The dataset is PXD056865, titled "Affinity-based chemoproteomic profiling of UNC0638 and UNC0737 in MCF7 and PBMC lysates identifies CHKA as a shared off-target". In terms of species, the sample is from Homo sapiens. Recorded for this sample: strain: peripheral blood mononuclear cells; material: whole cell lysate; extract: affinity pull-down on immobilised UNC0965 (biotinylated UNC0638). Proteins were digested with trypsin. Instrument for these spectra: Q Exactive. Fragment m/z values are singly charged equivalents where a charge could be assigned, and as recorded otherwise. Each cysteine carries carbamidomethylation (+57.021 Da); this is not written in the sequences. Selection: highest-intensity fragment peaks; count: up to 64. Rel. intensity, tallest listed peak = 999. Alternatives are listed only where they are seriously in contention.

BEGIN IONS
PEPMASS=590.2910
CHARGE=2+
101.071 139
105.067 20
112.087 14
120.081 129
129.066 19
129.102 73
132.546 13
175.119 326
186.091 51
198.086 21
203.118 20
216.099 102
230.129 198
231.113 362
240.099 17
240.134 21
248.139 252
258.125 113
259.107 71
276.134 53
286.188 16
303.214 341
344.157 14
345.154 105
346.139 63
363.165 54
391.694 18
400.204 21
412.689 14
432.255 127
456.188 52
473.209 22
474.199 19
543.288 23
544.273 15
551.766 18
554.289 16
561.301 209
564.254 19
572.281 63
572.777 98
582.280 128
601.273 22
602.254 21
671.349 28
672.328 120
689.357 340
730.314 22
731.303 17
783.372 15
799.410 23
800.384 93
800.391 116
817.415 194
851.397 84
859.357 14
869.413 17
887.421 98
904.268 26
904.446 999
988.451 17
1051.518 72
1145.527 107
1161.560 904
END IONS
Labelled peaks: 175.119 (y1), 303.214 (y2), 432.255 (y3), 561.301 (y4), 689.357 (y5), 817.415 (y6), 904.446 (y7), 1051.518 (y8), 276.134 (b2), 363.165 (b3), 286.188 (y2-NH3), 543.288 (y4-H2O), 544.273 (y4-NH3), 671.349 (y5-H2O), 672.328 (y5-NH3), 799.410 (y6-H2O), 800.391 (y6-NH3), 400.204 (y6-H2O^2+), 887.421 (y7-NH3), 258.125 (b2-H2O), 259.107 (b2-NH3), 345.154 (b3-H2O), 346.139 (b3-NH3), 473.209 (b4-H2O), 474.199 (b4-NH3), 601.273 (b5-H2O), 602.254 (b5-NH3), 730.314 (b6-H2O), 731.303 (b6-NH3), 859.357 (b7-H2O), 101.071 (a1), 248.139 (a2), 198.086 (internal-SQ-H2O), 216.099 (internal-SQ), 344.157 (internal-SQQ), 112.087 (imm R-NH3), 120.081 (imm F)
Proposed sequence: QFSQQEEKR
Reliability: 99%
Molecular formula: C49H78N16O18
Calculated mass: 1178.5680 Da
Explained intensity: 64%
Bond coverage: 8 of 8
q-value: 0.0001
Protein match: Serine/threonine-protein kinase 10 (STK10, O94804)
Order taken from the database: none